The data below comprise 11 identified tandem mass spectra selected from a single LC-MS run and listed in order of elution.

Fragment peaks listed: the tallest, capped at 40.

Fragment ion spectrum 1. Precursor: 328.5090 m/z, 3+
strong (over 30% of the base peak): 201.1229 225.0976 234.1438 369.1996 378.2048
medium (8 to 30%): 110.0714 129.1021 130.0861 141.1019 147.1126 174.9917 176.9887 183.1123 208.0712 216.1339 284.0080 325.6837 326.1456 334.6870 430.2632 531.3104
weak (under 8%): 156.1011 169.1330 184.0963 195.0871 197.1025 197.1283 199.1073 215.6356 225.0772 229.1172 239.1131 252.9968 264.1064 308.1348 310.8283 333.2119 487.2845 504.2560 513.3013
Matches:
* N(deam)LSHTPVSK, probability 0.99
Interpreted peaks: 147.1126 y_1 | 234.1438 y_2 | 333.2119 y_3 | 430.2632 y_4 | 215.6356 y_4^2 | 531.3104 y_5 | 334.6870 y_6^2 | 378.2048 y_7^2 | 229.1172 b_2 | 129.1021 y_1-18 | 130.0861 y_1-17 | 216.1339 y_2-18 | 513.3013 y_5-18 | 325.6837 y_6-18^2 | 369.1996 y_7-18^2 | 201.1229 a_2 | 169.1330 PV-28 internal | 197.1025 SH-28 internal | 197.1283 PV internal | 199.1073 TP internal | 225.0976 SH internal | 239.1131 HT internal | 308.1348 SHT-18 internal | 326.1456 SHT internal | 110.0714 H immonium

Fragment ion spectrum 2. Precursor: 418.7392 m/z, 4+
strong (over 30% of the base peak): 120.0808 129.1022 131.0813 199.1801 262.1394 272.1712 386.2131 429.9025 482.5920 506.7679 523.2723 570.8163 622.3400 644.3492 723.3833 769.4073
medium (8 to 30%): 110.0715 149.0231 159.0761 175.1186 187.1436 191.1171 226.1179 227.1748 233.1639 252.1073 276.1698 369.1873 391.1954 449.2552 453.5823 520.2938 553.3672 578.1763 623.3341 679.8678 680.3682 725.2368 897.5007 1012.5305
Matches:
* LISAFKDKFVHNPR, probability 0.99
Interpreted peaks: 175.1186 y_1 | 272.1712 y_2 | 386.2131 y_3 | 523.2723 y_4 | 262.1394 y_4^2 | 622.3400 y_5 | 769.4073 y_6 | 897.5007 y_7 | 449.2552 y_7^2 | 1012.5305 y_8 | 506.7679 y_8^2 | 570.8163 y_9^2 | 644.3492 y_10^2 | 429.9025 y_10^3 | 679.8678 y_11^2 | 453.5823 y_11^3 | 723.3833 y_12^2 | 482.5920 y_12^3 | 227.1748 b_2 | 369.1873 y_3-17 | 199.1801 a_2 | 131.0813 SA-28 internal | 159.0761 SA internal | 252.1073 HN internal | 276.1698 FK internal | 391.1954 FKD internal | 110.0715 H immonium | 120.0808 F immonium | 680.3682 y_11^2 13C

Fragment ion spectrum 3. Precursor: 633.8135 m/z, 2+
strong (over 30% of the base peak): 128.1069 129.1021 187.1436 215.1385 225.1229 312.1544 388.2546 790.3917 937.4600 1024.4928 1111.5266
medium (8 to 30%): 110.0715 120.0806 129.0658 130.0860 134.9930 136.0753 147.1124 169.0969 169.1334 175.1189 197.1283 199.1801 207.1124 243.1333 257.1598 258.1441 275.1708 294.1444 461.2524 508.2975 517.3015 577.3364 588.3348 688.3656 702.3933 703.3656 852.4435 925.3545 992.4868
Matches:
* (ac)-LSSFSDAEIQK, probability 0.99
Interpreted peaks: 147.1124 y_1 | 275.1708 y_2 | 388.2546 y_3 | 517.3015 y_4 | 588.3348 y_5 | 703.3656 y_6 | 790.3917 y_7 | 937.4600 y_8 | 1024.4928 y_9 | 1111.5266 y_10 | 243.1333 b_2 | 129.1021 y_1-18 | 130.0860 y_1-17 | 257.1598 y_2-18 | 258.1441 y_2-17 | 225.1229 b_2-18 | 312.1544 b_3-18 | 128.1069 a_1 | 215.1385 a_2 | 120.0806 F immonium

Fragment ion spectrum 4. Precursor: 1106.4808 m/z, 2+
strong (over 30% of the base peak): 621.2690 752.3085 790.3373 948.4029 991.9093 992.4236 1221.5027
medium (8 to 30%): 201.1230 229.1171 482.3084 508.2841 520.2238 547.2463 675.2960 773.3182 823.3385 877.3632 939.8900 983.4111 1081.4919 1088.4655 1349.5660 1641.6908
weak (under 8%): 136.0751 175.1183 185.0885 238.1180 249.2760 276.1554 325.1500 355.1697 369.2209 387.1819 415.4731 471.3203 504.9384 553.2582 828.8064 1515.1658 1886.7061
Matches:
* VESPGTYQQDPWAMTDEEK isolated at M+1, probability 0.90
Interpreted peaks: 276.1554 y_2 | 520.2238 y_4 | 621.2690 y_5 | 752.3085 y_6 | 823.3385 y_7 | 1221.5027 y_10 | 1349.5660 y_11 | 675.2960 y_11^2 | 948.4029 y_16^2 | 991.9093 y_17^2 | 229.1171 b_2 | 387.1819 y_3-18 | 939.8900 y_16-17^2 | 983.4111 y_17-17^2 | 553.2582 b_6-18 | 1088.4655 b_10-17 | 201.1230 a_2 | 547.2463 PGTYQ internal | 136.0751 Y immonium

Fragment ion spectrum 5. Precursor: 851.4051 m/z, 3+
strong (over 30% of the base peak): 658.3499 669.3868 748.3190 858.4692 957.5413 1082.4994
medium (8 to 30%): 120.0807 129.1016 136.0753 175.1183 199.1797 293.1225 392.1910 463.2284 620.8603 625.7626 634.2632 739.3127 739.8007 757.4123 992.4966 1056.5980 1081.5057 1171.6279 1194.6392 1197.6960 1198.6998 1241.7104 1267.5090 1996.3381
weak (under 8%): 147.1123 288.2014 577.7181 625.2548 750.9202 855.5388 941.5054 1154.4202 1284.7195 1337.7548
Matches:
* QHNEEQSGDELLDVVTVPSGELR isolated at M+1, probability 0.90
Interpreted peaks: 175.1183 y_1 | 288.2014 y_2 | 658.3499 y_6 | 757.4123 y_7 | 858.4692 y_8 | 957.5413 y_9 | 1056.5980 y_10 | 1171.6279 y_11 | 1284.7195 y_12 | 1154.4202 b_10 | 577.7181 b_10^2 | 1267.5090 b_11 | 634.2632 b_11^2 | 748.3190 b_13^2 | 625.2548 b_11-18^2 | 739.3127 b_13-18^2 | 739.8007 b_13-17^2

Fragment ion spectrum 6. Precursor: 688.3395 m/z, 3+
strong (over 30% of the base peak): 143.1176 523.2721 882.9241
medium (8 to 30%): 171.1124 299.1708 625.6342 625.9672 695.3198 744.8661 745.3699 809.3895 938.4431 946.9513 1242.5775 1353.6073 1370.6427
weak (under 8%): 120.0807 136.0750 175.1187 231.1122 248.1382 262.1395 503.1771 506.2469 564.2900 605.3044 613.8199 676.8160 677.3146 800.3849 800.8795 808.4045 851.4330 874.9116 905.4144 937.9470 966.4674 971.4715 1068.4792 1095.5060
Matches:
* GIQFEDFVRYLGDPNHR, probability 0.99
Interpreted peaks: 175.1187 y_1 | 523.2721 y_4 | 262.1395 y_4^2 | 695.3198 y_6 | 808.4045 y_7 | 971.4715 y_8 | 564.2900 y_9^2 | 613.8199 y_10^2 | 744.8661 y_12^2 | 809.3895 y_13^2 | 882.9241 y_14^2 | 946.9513 y_15^2 | 171.1124 b_2 | 299.1708 b_3 | 506.2469 y_4-17 | 677.3146 y_6-18 | 605.3044 y_10-17^2 | 800.3849 y_13-18^2 | 800.8795 y_13-17^2 | 937.9470 y_15-18^2 | 938.4431 y_15-17^2 | 143.1176 a_2 | 120.0807 F immonium | 136.0750 Y immonium | 745.3699 y_12^2 13C

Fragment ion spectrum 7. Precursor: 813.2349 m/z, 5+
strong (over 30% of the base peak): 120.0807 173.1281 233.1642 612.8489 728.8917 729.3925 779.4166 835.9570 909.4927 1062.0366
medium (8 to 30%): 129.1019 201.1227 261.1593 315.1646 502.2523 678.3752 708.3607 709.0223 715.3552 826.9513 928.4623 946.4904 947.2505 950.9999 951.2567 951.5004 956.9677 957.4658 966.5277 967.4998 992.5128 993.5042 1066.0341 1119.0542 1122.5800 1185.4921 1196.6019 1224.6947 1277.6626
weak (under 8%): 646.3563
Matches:
* FITLTFKDPDVYSAKQEFLFLTTMPEVRKLPEEK isolated at M+1, probability 0.90
Interpreted peaks: 502.2523 y_4 | 1224.6947 y_10 | 612.8489 y_10^2 | 678.3752 y_11^2 | 728.8917 y_12^2 | 779.4166 y_13^2 | 835.9570 y_14^2 | 909.4927 y_15^2 | 261.1593 b_2 | 966.5277 b_8 | 1277.6626 b_11 | 992.5128 b_17^2 | 1066.0341 b_18^2 | 1122.5800 b_19^2 | 946.4904 b_24^3 | 129.1019 y_1-18 | 826.9513 y_14-18^2 | 233.1642 a_2 | 120.0807 F immonium | 729.3925 y_12^2 13C

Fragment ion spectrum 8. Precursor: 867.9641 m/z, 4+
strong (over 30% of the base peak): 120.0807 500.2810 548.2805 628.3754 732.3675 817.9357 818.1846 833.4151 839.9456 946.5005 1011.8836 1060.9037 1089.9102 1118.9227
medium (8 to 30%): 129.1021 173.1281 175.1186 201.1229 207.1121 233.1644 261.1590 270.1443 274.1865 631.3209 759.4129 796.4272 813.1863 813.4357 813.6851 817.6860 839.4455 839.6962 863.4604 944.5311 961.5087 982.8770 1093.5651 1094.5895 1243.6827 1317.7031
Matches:
* LSSFSDAEIQKRLKTYFKFFIVRDPFER isolated at M+1, probability 0.85
* LSSFSDAEIQ(deam)KRLKTYFKFFIVRDPFER, probability 0.05
Interpreted peaks for the leading candidate: 175.1186 y_1 | 548.2805 y_4 | 944.5311 y_22^3 | 982.8770 y_23^3 | 1011.8836 y_24^3 | 1060.9037 y_25^3 | 1089.9102 y_26^3 | 817.6860 y_26^4 | 1118.9227 y_27^3 | 839.4455 y_27^4 | 201.1229 b_2 | 270.1443 b_3-18 | 173.1281 a_2 | 863.4604 prec-17^4 | 233.1644 FI-28 internal | 261.1590 FI internal | 120.0807 F immonium | 817.9357 y_26^4 13C | 818.1846 y_26^4 13C2 | 839.6962 y_27^4 13C | 839.9456 y_27^4 13C2

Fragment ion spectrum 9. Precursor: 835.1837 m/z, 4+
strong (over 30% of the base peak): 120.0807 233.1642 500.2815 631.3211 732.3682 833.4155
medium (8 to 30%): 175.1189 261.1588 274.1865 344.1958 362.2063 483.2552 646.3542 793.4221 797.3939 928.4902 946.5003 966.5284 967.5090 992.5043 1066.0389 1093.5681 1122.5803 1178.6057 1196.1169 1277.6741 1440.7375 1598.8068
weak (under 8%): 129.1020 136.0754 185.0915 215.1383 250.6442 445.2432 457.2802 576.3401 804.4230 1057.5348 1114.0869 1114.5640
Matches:
* FITLTFKDPDVYSAKQEFLFLTTMPEVR isolated at M+1, probability 0.90
Interpreted peaks: 175.1189 y_1 | 274.1865 y_2 | 500.2815 y_4 | 250.6442 y_4^2 | 631.3211 y_5 | 732.3682 y_6 | 833.4155 y_7 | 946.5003 y_8 | 1093.5681 y_9 | 261.1588 b_2 | 362.2063 b_3 | 576.3401 b_5 | 966.5284 b_8 | 1178.6057 b_10 | 1277.6741 b_11 | 1440.7375 b_12 | 1598.8068 b_14 | 992.5043 b_17^2 | 1066.0389 b_18^2 | 1122.5803 b_19^2 | 1196.1169 b_20^2 | 483.2552 y_4-17 | 928.4902 y_8-18 | 797.3939 y_13-17^2 | 344.1958 b_3-18 | 457.2802 b_4-18 | 1057.5348 b_18-17^2 | 233.1642 a_2 | 215.1383 IT internal | 120.0807 F immonium | 136.0754 Y immonium

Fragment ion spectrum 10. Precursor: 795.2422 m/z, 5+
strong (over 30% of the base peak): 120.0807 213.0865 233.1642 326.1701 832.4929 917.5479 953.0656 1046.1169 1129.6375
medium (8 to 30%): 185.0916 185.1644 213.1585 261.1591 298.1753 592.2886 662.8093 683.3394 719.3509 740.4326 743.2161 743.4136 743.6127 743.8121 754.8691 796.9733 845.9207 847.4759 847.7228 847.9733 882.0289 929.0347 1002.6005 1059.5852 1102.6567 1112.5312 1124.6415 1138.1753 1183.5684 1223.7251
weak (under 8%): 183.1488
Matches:
* LFPDIPIGYSGHETGIAISVAAVALGAKVLERHITLDK, probability 0.90
Interpreted peaks: 1124.6415 y_9 | 740.4326 y_13^2 | 796.9733 y_14^2 | 832.4929 y_15^2 | 882.0289 y_16^2 | 917.5479 y_17^2 | 953.0656 y_18^2 | 1002.6005 y_19^2 | 1046.1169 y_20^2 | 1102.6567 y_21^2 | 1138.1753 y_22^2 | 1059.5852 y_31^3 | 1129.6375 y_33^3 | 743.2161 y_36^5 | 261.1591 b_2 | 233.1642 a_2 | 185.0916 PD-28 internal | 185.1644 VL-28 internal | 213.0865 PD internal | 213.1585 VL internal | 326.1701 PDI internal | 120.0807 F immonium | 743.4136 y_36^5 13C | 743.6127 y_36^5 13C2 | 743.8121 y_36^5 13C3

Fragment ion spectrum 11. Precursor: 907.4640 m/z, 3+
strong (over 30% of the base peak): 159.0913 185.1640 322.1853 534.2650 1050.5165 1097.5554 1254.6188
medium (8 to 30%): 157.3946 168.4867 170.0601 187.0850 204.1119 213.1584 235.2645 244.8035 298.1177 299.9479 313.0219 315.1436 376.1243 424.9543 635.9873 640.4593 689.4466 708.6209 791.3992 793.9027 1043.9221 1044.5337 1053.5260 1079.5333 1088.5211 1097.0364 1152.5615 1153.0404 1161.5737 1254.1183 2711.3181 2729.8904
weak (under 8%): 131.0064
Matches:
* LVWQSSSVVFHTGAGISTASGIPDFR isolated at M+1, probability 0.85
Interpreted peaks: 322.1853 y_2 | 534.2650 y_4 | 791.3992 y_7 | 1050.5165 y_10 | 793.9027 y_16^2 | 1053.5260 y_21^2 | 1097.0364 y_22^2 | 1254.1183 y_24^2 | 213.1584 b_2 | 1044.5337 y_21-18^2 | 1088.5211 y_22-17^2 | 1152.5615 y_23-17^2 | 185.1640 a_2 | 315.1436 WQ internal | 159.0913 W immonium | 1254.6188 y_24^2 13C

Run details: The sample derives from Homo sapiens. The proteins underwent trypsin digestion. Dissociation method: HCD.